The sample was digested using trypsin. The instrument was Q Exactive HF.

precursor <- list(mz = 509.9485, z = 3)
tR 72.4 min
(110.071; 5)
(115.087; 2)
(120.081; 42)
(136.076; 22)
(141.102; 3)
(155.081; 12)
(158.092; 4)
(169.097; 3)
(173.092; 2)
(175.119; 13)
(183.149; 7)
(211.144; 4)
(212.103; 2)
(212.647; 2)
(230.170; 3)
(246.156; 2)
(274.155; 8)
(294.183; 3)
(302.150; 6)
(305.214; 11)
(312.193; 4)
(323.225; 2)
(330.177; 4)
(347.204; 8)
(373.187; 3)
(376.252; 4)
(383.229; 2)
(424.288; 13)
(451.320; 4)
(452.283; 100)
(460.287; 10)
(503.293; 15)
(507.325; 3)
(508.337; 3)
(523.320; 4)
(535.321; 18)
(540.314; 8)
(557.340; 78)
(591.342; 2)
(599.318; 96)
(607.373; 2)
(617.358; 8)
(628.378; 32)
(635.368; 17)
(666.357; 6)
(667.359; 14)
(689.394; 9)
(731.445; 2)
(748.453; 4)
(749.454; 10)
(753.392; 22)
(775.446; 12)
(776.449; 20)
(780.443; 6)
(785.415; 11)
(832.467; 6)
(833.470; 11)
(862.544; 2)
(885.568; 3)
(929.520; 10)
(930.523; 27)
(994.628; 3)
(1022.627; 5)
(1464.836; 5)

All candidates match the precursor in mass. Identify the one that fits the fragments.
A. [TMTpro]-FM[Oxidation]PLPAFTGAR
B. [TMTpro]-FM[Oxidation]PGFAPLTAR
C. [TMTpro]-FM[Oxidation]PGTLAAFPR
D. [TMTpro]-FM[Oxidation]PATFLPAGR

B
In terms of matched b and y ions, the counts are 6 for A, 12 for B, 7 for C and 5 for D.

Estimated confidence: 99%
Fragment matches: [(120.081, "imm. F"), (141.102, "AP-CO internal"), (155.081, "PG internal"), (158.092, "y1-NH3"), (169.097, "AP internal"), (173.092, "TA internal"), (175.119, "y1"), (183.149, "PL-CO internal"), (211.144, "PL internal"), (246.156, "y2"), (294.183, "PLT-H2O internal"), (302.150, "PGF internal"), (305.214, "tag ion"), (312.193, "PLT internal"), (330.177, "y3-NH3"), (347.204, "y3"), (373.187, "PGFA internal"), (383.229, "APLT internal"), (424.288, "a1"), (452.283, "b1"), (460.287, "y4"), (535.321, "b2-CH4SO"), (540.314, "y5-NH3"), (557.340, "y5"), (599.318, "b2"), (628.378, "y6"), (689.394, "b4-CH4SO"), (753.392, "b4"), (775.446, "y7"), (832.467, "y8"), (929.520, "y9")]